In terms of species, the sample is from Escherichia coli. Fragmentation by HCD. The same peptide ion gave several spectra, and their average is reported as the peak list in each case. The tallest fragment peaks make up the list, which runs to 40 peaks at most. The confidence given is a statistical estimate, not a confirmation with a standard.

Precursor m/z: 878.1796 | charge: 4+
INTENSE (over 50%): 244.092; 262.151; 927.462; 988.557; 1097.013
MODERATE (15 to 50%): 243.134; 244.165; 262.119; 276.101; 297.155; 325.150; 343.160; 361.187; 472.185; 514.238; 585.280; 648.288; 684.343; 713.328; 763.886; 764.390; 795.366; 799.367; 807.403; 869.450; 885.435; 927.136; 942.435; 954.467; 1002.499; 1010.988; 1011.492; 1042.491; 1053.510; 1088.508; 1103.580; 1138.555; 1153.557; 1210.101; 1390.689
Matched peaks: 262.151 -> y2+, 927.462 -> y8+, 1097.013 -> y20++, 244.092 -> b2+, 1153.557 -> y21++, 325.150 -> b3-H2O+, 1210.101 -> y22++, 472.185 -> b4-H2O+, 799.367 -> y7+, 684.343 -> y6+, 585.280 -> y5+, 262.119 -> internal-FN, 1138.555 -> y10-NH3+, 276.101 -> internal-M[Oxidation]Q, 1042.491 -> y9+, 1011.492 -> y18++ iso1, 885.435 -> y16++, 927.136 -> y25+++, 343.160 -> b3+, 361.187 -> internal-FNV, 1010.988 -> y18++, 713.328 -> b6-H2O+, 1088.508 -> y20-NH3++, 514.238 -> y4+
Possible peptides: {"ENVM[Oxidation]QLFNVLLGDNHGLDIDTLDKDVAHDSR": 0.99}
Calculated monoisotopic mass: 3508.6893 Da
Explained intensity: 65%
Bonds covered: 15 of 30
Protein match: Glycine dehydrogenase (decarboxylating) (gcvP, P33195)
Location: 431-461
Residues the ladder does not order: E1-N2, M4-L6, F7-V9, G12-D13, N14-H15, G16-L22, H28-D29, S30-R31